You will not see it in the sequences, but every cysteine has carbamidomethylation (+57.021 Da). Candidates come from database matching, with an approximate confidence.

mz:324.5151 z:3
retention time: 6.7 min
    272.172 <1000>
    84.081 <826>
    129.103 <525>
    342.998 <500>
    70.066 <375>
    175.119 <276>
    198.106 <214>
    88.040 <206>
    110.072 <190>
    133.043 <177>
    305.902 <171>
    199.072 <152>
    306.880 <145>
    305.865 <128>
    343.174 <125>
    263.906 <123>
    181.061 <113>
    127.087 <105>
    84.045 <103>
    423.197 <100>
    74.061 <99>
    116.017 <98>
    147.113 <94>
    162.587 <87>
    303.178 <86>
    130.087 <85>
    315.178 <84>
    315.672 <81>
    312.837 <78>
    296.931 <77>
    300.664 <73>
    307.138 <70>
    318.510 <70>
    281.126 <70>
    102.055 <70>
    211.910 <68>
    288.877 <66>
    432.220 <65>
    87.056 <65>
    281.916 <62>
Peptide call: RADAGEKPK
Match probability: 0.80
Explained peaks:
    272.172 <1000> unassigned
    84.081 <826> Imm-K-17
    129.103 <525> y1-18
    342.998 <500> unassigned
    70.066 <375> Imm-P
    175.119 <276> unassigned
    198.106 <214> unassigned
    88.040 <206> Imm-D
    110.072 <190> unassigned
    133.043 <177> unassigned
    305.902 <171> unassigned
    199.072 <152> unassigned
    306.880 <145> unassigned
    305.865 <128> unassigned
    343.174 <125> b3
    263.906 <123> unassigned
    181.061 <113> unassigned
    127.087 <105> unassigned
    84.045 <103> Imm-E-18
    423.197 <100> unassigned
    74.061 <99> y1^2
    116.017 <98> unassigned
    147.113 <94> y1
    162.587 <87> unassigned
    303.178 <86> unassigned
    130.087 <85> y1-17
    315.178 <84> a3
    315.672 <81> unassigned
    312.837 <78> unassigned
    296.931 <77> unassigned
    300.664 <73> unassigned
    307.138 <70> unassigned
    318.510 <70> p-18^3
    281.126 <70> unassigned
    102.055 <70> Imm-E
    211.910 <68> unassigned
    288.877 <66> unassigned
    432.220 <65> unassigned
    87.056 <65> unassigned
    281.916 <62> unassigned

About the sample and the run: The sample originates from Homo sapiens. Sample details: material: cells; extract: anti-Flag immunoprecipitation. The protease used was trypsin. Run on Q Exactive HF, fragmented with HCD.